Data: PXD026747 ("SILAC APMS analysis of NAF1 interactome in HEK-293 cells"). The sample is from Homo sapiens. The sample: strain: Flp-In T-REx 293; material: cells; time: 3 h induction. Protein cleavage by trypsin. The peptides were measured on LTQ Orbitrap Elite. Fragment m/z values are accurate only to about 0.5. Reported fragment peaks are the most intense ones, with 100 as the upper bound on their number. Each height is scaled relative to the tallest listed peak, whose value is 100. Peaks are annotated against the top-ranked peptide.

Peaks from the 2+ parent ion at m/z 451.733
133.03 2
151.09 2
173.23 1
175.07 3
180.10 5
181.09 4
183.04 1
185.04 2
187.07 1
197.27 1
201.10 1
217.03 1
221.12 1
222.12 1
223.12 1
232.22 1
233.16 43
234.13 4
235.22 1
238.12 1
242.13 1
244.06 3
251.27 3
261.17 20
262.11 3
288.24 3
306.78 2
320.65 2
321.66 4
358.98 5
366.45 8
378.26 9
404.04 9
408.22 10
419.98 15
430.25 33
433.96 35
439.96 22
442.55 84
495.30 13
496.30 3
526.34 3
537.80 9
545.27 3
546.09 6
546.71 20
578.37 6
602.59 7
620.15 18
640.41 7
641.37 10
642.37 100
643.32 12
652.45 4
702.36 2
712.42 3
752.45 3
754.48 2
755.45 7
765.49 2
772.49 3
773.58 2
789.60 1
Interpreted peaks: y1 +K[Label:2H(4)] at 151.09, y4 +SGA at 366.45, y5 +E at 495.30, y6 +M[Oxidation] at 642.37, y6(2+) at 321.66, y7 +I at 755.45, y7(2+) at 378.26, b2 +FI at 261.17, b3 +M[Oxidation] at 408.22, b7 at 752.45, a2 at 233.16, prec-H2O(2+) at 442.55, y5 iso1 at 496.30, y6 iso1 at 643.32
Candidates, best first:
1) FIM[Oxidation]ESGAK[Label:2H(4)] | 99%
Modified residues: oxidation on M3 and a SILAC label on K8 | Chemical formula: C39H59[2H]4N9O13S | Calculated mass: 901.4517 Da | Bond coverage: 5 of 7 | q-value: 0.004 | Taxon: Homo sapiens | Stretches of unproven order: S5-A7